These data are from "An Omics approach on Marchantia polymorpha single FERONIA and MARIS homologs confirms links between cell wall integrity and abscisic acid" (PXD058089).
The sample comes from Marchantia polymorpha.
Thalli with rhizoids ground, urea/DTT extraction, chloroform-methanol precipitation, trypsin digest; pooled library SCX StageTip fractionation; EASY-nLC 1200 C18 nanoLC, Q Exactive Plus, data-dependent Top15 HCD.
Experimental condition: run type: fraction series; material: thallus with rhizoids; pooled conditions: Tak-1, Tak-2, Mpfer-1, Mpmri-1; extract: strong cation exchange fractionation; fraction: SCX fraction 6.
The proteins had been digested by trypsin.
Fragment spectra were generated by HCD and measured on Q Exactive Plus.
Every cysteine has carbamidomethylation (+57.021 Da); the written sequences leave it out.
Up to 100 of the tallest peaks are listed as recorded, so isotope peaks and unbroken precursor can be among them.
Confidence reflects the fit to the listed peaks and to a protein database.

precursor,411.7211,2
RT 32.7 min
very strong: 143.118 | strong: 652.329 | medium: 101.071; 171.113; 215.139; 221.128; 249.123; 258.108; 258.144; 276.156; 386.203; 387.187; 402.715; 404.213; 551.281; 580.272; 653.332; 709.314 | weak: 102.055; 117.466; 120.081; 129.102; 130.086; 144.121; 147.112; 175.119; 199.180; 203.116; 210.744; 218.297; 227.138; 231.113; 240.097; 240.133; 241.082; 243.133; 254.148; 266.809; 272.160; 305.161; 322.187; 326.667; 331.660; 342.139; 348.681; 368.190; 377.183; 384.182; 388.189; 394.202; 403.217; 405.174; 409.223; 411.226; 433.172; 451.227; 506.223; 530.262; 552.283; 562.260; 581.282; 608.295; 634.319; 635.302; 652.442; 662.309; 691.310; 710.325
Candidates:
1. GITFQEK	99%
Modifications: none
Chemical formula: C37H59N9O12
Monoisotopic mass: 821.4283 Da
Error: -0.8 ppm
Share of listed intensity explained: 82%
Cleavages seen: 5 of 6
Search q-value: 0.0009
Protein: glycine--tRNA ligase (AXG93_4804s1110, A0A176VQ75)
Position in protein: 684-690
Measured neutral mass: 821.428 Da
Stretches of unproven order: G1-I2
Labelled peaks:
mz,ion
101.071,Q immonium
102.055,E immonium
120.081,F immonium
129.102,y1-H2O
130.086,y1-NH3
143.118,a2
144.121,a2 iso1
147.112,y1
171.113,b2
215.139,IT internal
221.128,TF-CO internal
231.113,TF-H2O internal
240.097,QE-H2O internal
249.123,TF internal
254.148,b3-H2O
258.108,QE internal
258.144,y2-H2O
272.160,b3
276.156,y2
326.667,y5²⁺
377.183,TFQ internal
386.203,y3-H2O
387.187,y3-NH3
388.189,y3-NH3 iso1
402.715,parent-H2O²⁺
403.217,parent-H2O²⁺ iso1
404.213,y3
405.174,FQE internal
506.223,TFQE internal
530.262,b5-NH3
551.281,y4
552.283,y4 iso1
634.319,y5-H2O
635.302,y5-NH3
652.329,y5
653.332,y5 iso1